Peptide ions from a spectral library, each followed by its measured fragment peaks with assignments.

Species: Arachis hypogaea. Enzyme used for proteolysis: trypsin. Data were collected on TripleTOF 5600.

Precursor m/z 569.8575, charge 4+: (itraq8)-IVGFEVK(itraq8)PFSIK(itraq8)
110.069 -- 9, 136.074 -- 30, 138.036 -- 9, 140.050 -- 8, 141.091 -- 8
141.101 -- 9, 143.098 -- 25, 145.101 -- 38, 147.106 -- 18, 153.104 -- 11
163.107 -- 11, 173.129 -- 8, 201.183 -- 51, 203.182 -- 17, 217.132 -- 26
219.192 -- 37, 221.193 -- 17, 245.133 -- 9, 259.092 -- 10, 277.118 -- 8
305.209 -- 71 tag ion, 306.223 -- 5, 314.151 -- 12, 321.214 -- 7, 323.210 -- 5
323.224 -- 16, 332.164 -- 8, 376.247 -- 5, 388.274 -- 9, 388.291 -- 12
390.305 -- 13 a1, 415.238 -- 6, 418.293 -- 100 b1, 418.323 -- 5, 419.314 -- 5
420.237 -- 5, 433.271 -- 23, 448.276 -- 8 y5(2+), 451.294 -- 14, 451.321 -- 65 y1
452.310 -- 6, 461.281 -- 6, 461.310 -- 29, 504.238 -- 8, 517.345 -- 12
517.367 -- 17 b2, 517.384 -- 7, 550.297 -- 6, 560.361 -- 5, 564.396 -- 14 y2
564.414 -- 6, 574.380 -- 34 b3, 574.398 -- 15, 574.419 -- 7, 580.373 -- 10
582.359 -- 16, 633.331 -- 6, 637.347 -- 7, 637.375 -- 16, 641.283 -- 8
641.320 -- 7, 642.307 -- 8, 651.421 -- 12 y3, 651.448 -- 19, 661.424 -- 6
662.426 -- 8, 664.442 -- 8 y6(2+), 664.927 -- 5, 692.457 -- 9, 693.447 -- 8
694.485 -- 5, 695.441 -- 6, 721.448 -- 14 b4, 721.476 -- 6, 798.518 -- 7 y4
799.490 -- 6, 800.412 -- 5, 800.446 -- 12, 808.487 -- 7, 817.456 -- 7
822.496 -- 8 a5, 833.467 -- 7, 835.478 -- 7, 850.484 -- 21 b5, 850.511 -- 19
851.473 -- 10, 865.525 -- 9, 888.377 -- 5, 889.501 -- 6, 895.532 -- 14
895.567 -- 42 y5, 895.615 -- 6, 949.548 -- 5 b6, 950.578 -- 5, 965.585 -- 9
967.604 -- 5, 1302.712 -- 5, 1353.865 -- 6 a7, 1381.863 -- 25 b7, 1426.909 -- 8 y7
Posterior probability: 99%